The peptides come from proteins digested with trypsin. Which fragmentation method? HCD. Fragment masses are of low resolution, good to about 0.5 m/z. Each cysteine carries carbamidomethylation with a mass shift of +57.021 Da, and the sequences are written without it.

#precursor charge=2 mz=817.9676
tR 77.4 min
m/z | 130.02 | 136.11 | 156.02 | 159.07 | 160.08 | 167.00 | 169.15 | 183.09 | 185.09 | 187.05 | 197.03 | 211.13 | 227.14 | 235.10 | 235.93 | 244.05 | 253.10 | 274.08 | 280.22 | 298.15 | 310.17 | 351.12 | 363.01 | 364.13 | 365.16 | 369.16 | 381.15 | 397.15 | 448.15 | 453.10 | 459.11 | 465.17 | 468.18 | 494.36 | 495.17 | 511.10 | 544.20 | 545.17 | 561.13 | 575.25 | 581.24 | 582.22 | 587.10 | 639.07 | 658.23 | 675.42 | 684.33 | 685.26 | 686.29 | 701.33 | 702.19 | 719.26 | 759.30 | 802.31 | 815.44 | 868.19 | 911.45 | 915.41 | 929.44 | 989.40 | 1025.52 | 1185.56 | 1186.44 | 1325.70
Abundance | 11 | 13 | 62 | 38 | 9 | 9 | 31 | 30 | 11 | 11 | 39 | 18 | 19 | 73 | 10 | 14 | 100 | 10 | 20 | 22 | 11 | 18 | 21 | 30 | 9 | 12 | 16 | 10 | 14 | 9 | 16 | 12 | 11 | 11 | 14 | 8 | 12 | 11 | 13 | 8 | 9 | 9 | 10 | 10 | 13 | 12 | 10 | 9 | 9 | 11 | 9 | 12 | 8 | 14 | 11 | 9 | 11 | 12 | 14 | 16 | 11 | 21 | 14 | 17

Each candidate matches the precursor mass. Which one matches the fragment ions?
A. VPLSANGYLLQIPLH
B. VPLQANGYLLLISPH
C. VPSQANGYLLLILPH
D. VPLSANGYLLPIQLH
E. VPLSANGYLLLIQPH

Candidate E, VPLSANGYLLLIQPH.

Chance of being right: 99%
What each peak is:
mz,ion
136.11,imm. Y
156.02,y1
169.15,a2
197.03,b2
235.10,y2-H2O
253.10,y2
310.17,b3
364.13,y3-NH3
365.16,y3-NH3 isotope
369.16,a4
381.15,y3
397.15,b4
468.18,b5
494.36,y4
582.22,b6
802.31,b8
915.41,b9
1325.70,y12